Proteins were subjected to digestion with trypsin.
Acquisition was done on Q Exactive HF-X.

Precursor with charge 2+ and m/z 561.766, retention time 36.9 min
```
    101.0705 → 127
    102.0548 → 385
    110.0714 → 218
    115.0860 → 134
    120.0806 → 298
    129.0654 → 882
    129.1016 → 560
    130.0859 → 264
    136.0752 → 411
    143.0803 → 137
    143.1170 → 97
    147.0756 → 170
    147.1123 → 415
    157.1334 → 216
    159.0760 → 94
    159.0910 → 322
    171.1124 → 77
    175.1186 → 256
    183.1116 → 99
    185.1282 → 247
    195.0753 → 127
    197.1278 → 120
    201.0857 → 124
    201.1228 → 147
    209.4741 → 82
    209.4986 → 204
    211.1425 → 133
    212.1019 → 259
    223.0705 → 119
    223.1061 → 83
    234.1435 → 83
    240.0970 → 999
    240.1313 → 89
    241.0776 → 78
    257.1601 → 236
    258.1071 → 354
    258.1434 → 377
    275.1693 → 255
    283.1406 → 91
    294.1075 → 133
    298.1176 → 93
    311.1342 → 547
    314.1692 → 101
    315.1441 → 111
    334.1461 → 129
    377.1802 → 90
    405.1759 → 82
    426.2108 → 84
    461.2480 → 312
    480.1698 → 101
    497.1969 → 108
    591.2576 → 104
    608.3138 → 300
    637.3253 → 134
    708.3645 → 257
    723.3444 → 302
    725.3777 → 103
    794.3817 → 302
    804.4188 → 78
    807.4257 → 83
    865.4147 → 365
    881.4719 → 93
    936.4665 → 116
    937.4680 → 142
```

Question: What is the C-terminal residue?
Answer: The residue is lysine (K).

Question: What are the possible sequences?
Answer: EQAADFWQK (confidence 0.99)

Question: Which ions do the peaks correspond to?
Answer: y1+ at 147.1123 | y2+ at 275.1693 | y3+ at 461.2480 | y4+ at 608.3138 | y5+ at 723.3444 | y6+ at 794.3817 | y7+ at 865.4147 | b2+ at 258.1071 | y1-H2O+ at 129.1016 | y1-NH3+ at 130.0859 | y2-H2O+ at 257.1601 | y2-NH3+ at 258.1434 | b2-H2O+ at 240.0970 | b2-NH3+ at 241.0776 | b3-H2O+ at 311.1342 | b5-H2O+ at 497.1969 | a1+ at 102.0548 | internal AA-CO at 115.0860 | internal AA at 143.0803 | internal WQ at 315.1441 | internal AADF at 405.1759 | Q immonium at 101.0705 | F immonium at 120.0806 | W immonium at 159.0910
Likely also present: LAEVAGEYLR (2+, m/z 560.80): y1+ at 175.1186 | b2+ at 185.1282 | b3+ at 314.1692 | y5+ at 637.3253 | y6+ at 708.3645 | y7+ at 807.4257